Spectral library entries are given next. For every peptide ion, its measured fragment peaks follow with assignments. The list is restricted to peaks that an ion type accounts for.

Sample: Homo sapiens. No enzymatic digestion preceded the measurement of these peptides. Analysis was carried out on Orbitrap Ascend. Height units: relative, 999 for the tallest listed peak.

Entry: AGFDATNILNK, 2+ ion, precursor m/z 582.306
120.08 883 Imm-F
129.10 154 y1-H2O
130.09 43 y1-NH3
147.11 64 y1
235.11 61 int. FD-CO
244.13 65 y2-NH3
261.16 243 y2
263.10 159 int. FD
276.14 39 b3
320.12 105 int. GFD
329.18 44 int. TNI
373.15 39 b4-H2O
374.24 213 y3
391.16 128 b4
400.22 38 int. ATNI
487.32 112 y4
518.28 112 y9++
601.37 155 y5
702.42 560 y6
755.45 68 y7-H2O
773.45 690 y7
870.47 140 y8-H2O
888.48 999 y8
1017.54 72 y9-H2O
1035.55 84 y9
1092.56 140 y10
Assignment confidence: 99%

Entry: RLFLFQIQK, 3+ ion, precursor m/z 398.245
120.08 999 Imm-F
129.10 142 y1-H2O
130.09 79 y1-NH3
258.14 136 y2-NH3
270.19 106 b2
388.26 149 y3
417.26 528 b3
498.30 85 y4-H2O
499.29 198 y4-NH3
502.35 342 a4
516.32 81 y4
530.35 766 b4
649.42 115 a5
663.38 444 y5
677.42 73 b5
805.47 77 b6
Assignment confidence: 99%